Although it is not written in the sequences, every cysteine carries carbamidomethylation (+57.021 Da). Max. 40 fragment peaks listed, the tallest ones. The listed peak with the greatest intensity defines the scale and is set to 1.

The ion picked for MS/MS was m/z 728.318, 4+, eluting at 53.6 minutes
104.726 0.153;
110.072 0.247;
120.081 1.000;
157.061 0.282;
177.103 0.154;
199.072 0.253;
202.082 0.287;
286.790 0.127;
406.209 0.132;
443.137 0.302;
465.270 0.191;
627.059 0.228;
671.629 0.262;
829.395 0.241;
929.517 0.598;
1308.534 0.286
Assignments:
- imm(H), 110.072
- imm(F), 120.081
- b2, 202.082
- y7^2+, 465.270
- y13^2+, 829.395
- y7, 929.517
Call: SNDTESGFDANDPTHYDDPLRWTEK (about even, 60%)

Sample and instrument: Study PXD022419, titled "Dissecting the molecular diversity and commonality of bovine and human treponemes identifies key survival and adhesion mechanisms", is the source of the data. Sample conditions: material: cell pellet. The proteins were cleaved with trypsin. The instrument was Q Exactive.